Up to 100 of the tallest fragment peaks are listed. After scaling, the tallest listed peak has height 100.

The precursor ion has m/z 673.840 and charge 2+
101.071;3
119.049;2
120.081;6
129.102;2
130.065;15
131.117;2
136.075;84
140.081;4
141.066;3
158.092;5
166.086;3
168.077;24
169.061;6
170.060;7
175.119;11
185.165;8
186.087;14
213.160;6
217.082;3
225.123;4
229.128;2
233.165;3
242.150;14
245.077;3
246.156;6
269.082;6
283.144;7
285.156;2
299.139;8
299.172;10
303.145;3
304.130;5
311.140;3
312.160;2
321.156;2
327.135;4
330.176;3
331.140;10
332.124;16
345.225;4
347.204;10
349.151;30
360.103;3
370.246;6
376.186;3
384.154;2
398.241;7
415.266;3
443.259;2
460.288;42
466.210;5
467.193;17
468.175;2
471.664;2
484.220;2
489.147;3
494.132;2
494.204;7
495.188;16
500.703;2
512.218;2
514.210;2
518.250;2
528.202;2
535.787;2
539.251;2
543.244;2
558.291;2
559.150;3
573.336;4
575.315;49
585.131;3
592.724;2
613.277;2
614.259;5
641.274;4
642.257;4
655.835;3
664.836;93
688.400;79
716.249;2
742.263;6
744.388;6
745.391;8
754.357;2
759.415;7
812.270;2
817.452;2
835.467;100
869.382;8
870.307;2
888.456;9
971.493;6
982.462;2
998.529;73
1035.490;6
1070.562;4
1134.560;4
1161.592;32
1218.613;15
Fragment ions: y1 +R (175.119) | y2 +A (246.156) | y3 +T (347.204) | y4 +L (460.288) | y5 +D (575.315) | y6 +L (688.400) | y7 +F (835.467) | y8 +Y (998.529) | y9 +Y (1161.592) | y10 +G (1218.613) | b2 +QG (186.087) | b3 +Y (349.151) | b4 +Y (512.218) | y2-NH3 (229.128) | y3-NH3 (330.176) | y4-NH3 (443.259) | y5-NH3 (558.291) | y7-H2O (817.452) | b2-H2O (168.077) | b2-NH3 (169.061) | b3-H2O (331.140) | b3-NH3 (332.124) | b4-H2O (494.204) | b4-NH3 (495.188) | b5-H2O (641.274) | b5-NH3 (642.257) | b6-H2O (754.357) | b7-H2O (869.382) | b8-H2O (982.462) | a1 (101.071) | a2 (158.092) | a3 (321.156) | a4 (484.220) | p-H2O++ (664.836) | internal YF-CO (283.144) | internal YY-CO (299.139) | internal YF (311.140) | internal YY (327.135) | internal FLD (376.186) | internal GYY (384.154) | internal YFLD (539.251) | immonium F (120.081) | immonium Y (136.075)
Peptide matches: {"QGYYFLDLTAR": "almost certain"}
Mods: none; Chemical formula: C63H91N15O18; Share of listed intensity explained: 76%; Bond coverage: 10 of 10; Organism: Pisum sativum; Measured neutral mass: 1345.665 Da; Order not shown by the fragments: none

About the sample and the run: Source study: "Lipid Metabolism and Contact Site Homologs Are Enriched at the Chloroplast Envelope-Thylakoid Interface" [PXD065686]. The sample analysed here came from Lathyrus oleraceus. The sample: material: chloroplast membrane fraction; extract: sucrose gradient membrane fraction, in-gel tryptic digest. Proteolytic enzyme: trypsin. Measurements were performed with Orbitrap Eclipse as the instrument.